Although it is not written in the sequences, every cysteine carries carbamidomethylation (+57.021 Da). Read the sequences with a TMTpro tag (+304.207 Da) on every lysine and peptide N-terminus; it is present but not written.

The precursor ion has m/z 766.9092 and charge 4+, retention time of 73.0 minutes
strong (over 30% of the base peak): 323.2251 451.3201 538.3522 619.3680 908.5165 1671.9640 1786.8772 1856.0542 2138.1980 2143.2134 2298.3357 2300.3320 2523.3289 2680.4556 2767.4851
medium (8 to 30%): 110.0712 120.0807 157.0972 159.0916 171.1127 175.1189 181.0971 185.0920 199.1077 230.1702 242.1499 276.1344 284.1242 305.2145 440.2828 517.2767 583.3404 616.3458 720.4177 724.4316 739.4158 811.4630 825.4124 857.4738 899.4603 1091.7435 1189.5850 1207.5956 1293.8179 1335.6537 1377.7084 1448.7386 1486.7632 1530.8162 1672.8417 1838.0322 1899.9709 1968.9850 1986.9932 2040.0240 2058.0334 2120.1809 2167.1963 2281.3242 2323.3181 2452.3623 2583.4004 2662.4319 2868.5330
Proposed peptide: TGPFAEHSNQLWNISAVPSWSK
Chance of being right: 99%
Mods: only the fixed ones | Calculated mass: 3063.6063 Da | Intensity explained: 26% | Cleavages seen: 11 of 21 | Protein: Serine/threonine-protein phosphatase 2A activator (Ptpa, A0ABK0L0P6) | Position in protein: 265-286 | Protein's organism: Rattus norvegicus | Residues whose order the peaks leave open: T1-L11
Assignments: 908.5165 -> y5, 1786.8772 -> b13, 538.3522 -> y2, 451.3201 -> y1, 159.0916 -> imm(W), 1486.7632 -> b11, 1968.9850 -> b15-H2O, 724.4316 -> y3, 1899.9709 -> b14, 120.0807 -> imm(F), 811.4630 -> y4, 110.0712 -> imm(H), 2040.0240 -> b16-H2O, 1672.8417 -> b12, 305.2145 -> cleaved tag, 1986.9932 -> b15, 2058.0334 -> b16

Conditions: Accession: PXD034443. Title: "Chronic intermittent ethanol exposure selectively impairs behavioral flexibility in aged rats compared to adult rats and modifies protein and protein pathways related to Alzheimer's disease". Derived from Rattus norvegicus. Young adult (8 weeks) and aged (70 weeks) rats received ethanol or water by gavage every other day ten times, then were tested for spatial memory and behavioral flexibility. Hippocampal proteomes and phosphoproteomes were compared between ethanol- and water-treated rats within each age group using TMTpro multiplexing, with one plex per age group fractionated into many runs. Sample conditions: material: hippocampus; time: young adult (8 weeks old at start); tmt mix: ethanol gavage and water gavage rats; fraction: 16. The proteins had been digested by trypsin. Instrument for these spectra: Q Exactive HF.